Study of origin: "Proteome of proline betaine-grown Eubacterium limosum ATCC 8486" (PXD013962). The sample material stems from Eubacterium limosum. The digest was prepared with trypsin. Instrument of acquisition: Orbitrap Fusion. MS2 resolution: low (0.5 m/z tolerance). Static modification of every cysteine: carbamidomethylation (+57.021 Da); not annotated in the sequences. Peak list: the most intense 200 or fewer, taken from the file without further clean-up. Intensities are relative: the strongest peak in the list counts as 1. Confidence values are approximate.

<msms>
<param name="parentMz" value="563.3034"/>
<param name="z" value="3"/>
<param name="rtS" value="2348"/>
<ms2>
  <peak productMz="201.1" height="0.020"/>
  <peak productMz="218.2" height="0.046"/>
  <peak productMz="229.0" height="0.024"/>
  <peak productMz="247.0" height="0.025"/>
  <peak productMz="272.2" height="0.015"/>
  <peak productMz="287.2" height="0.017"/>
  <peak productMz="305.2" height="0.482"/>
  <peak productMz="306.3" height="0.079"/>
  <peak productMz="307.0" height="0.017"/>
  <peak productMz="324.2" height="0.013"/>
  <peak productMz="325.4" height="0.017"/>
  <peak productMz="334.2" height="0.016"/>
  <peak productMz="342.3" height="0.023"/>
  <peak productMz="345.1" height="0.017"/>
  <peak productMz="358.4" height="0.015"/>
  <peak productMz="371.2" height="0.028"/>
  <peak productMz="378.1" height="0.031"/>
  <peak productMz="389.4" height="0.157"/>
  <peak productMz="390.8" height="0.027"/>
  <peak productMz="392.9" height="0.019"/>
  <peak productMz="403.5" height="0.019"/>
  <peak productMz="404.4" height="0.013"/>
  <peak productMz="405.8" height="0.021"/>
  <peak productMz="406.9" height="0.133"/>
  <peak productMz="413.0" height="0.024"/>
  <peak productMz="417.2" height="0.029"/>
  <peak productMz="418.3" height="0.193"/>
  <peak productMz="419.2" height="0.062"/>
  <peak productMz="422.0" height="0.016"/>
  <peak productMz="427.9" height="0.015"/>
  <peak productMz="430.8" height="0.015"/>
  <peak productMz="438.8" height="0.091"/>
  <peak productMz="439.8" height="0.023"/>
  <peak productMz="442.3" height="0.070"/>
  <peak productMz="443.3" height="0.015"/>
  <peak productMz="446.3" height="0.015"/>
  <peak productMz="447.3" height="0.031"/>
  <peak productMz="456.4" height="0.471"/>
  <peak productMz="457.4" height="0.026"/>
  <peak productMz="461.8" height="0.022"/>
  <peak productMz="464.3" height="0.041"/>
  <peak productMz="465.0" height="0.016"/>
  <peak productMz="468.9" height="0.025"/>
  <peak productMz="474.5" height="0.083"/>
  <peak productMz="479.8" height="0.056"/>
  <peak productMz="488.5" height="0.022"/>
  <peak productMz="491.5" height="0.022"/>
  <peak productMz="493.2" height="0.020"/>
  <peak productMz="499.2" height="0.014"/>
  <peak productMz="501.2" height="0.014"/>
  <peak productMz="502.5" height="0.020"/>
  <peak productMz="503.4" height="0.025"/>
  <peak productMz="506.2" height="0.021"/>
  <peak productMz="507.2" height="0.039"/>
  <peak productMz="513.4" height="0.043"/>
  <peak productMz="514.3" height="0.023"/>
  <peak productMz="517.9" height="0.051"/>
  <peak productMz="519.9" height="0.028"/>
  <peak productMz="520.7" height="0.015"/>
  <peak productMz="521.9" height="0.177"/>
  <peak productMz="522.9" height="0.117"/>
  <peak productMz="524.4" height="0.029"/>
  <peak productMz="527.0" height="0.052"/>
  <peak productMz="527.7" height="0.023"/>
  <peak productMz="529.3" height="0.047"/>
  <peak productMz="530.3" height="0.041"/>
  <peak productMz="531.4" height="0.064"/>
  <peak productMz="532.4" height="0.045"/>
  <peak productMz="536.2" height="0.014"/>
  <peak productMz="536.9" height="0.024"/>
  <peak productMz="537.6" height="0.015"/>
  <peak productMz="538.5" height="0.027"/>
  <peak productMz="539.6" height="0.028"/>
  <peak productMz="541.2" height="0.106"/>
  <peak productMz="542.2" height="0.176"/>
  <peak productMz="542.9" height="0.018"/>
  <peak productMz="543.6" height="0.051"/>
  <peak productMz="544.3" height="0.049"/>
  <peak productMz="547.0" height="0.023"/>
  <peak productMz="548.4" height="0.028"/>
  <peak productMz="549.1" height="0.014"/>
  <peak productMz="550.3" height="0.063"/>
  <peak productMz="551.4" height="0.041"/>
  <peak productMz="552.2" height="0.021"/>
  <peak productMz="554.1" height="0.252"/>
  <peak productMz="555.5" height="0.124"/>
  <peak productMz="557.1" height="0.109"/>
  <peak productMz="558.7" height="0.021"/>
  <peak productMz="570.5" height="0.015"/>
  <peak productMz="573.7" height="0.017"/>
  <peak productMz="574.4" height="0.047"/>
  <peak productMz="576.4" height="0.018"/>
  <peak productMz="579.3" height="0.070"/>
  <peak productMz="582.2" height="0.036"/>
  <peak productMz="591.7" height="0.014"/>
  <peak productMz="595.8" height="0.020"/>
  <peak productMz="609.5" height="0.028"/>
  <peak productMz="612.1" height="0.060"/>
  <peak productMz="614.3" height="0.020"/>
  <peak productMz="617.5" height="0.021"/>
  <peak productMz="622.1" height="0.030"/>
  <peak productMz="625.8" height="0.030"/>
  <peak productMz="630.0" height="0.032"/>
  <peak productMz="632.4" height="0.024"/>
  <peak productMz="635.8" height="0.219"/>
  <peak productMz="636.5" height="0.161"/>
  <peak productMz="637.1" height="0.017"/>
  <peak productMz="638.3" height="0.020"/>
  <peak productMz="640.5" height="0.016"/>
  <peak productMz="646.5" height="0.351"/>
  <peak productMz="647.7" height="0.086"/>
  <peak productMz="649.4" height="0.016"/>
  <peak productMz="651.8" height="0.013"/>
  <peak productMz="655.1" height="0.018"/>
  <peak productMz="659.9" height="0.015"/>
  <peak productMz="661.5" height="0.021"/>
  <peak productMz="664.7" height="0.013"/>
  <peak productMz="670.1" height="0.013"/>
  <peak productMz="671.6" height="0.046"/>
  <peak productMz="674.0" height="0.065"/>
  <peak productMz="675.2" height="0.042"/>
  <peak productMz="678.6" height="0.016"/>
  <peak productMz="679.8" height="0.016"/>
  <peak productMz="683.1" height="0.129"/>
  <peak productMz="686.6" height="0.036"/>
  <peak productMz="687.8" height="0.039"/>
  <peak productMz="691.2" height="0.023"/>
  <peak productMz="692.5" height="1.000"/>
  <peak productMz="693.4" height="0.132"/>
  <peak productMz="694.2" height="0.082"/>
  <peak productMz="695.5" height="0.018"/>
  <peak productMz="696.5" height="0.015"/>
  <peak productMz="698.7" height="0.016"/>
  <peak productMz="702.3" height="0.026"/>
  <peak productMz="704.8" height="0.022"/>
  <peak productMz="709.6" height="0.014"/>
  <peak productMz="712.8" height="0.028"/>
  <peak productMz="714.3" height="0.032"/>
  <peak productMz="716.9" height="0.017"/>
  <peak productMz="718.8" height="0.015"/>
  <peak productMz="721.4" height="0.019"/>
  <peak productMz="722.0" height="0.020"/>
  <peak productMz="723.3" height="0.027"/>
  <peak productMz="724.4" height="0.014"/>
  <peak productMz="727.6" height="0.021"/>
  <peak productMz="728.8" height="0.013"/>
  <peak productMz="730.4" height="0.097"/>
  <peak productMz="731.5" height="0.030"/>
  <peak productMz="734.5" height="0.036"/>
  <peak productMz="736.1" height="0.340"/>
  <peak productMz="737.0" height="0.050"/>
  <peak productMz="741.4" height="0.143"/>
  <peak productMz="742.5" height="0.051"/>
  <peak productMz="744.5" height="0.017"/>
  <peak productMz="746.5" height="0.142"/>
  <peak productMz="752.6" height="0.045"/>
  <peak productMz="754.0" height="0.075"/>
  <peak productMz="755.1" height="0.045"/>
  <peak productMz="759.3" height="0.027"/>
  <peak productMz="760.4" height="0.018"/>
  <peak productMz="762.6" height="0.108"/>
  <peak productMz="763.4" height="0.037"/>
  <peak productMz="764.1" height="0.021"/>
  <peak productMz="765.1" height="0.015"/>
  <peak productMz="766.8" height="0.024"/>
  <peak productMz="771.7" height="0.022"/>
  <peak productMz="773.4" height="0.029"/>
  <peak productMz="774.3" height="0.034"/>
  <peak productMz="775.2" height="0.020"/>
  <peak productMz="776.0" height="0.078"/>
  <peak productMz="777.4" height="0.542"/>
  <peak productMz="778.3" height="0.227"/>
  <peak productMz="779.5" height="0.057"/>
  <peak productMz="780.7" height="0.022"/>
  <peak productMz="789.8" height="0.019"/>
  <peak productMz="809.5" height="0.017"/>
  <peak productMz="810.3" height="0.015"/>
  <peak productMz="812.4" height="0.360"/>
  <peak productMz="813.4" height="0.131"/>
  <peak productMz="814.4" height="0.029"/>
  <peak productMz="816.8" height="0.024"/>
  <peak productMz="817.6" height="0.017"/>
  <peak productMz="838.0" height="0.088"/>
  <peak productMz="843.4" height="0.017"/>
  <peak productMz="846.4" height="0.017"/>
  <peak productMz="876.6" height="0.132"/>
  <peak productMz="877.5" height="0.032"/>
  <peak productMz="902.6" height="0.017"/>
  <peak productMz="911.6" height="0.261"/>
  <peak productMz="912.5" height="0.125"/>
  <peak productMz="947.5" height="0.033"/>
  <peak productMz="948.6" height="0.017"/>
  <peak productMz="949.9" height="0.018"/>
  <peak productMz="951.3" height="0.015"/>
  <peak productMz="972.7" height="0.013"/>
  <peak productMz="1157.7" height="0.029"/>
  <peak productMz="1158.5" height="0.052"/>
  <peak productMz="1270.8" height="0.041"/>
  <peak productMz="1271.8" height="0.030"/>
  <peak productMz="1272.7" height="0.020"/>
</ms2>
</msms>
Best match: LDLAQAEAVMDIISAK - 0.99
Modifications: none
Elemental formula: C73H126N18O25S
Calculated mass: 1686.8862 Da
Mass error: +1.3 ppm
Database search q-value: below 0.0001
Precursor neutral mass: 1686.888 Da
Residues the ladder does not order: L1-D2, A4-Q5, A6-E7, A15-K16
Assignments: b13++ 692.5 | y7+ 777.4 | y3+ 305.2 | b9++ 456.4 | b8+ 812.4 | y6+ 646.5 | b14++ 736.1 | b9+ 911.6 | y7+ M+1 778.3 | b12++ 635.8 | y4+ 418.3 | b10++ 521.9 | y7++ 389.4 | b7+ 741.4 | b8++ 406.9 | y8+ 876.6 | b8+ M+1 813.4 | b9+ M+1 912.5 | b15-H2O++ 762.6 | y14++ 730.4 | y8++ 438.8 | y9++ 474.5 | y5+ 531.4 | y4+ M+1 419.2 | b7+ M+1 742.5 | y11++ 574.4 | y2+ 218.2 | b12+ 1270.8 | y9+ 947.5 | y8+ M+1 877.5 | b12+ M+1 1271.8 | b5-NH3+ 524.4 | b3+ 342.3 | y9+ M+1 948.6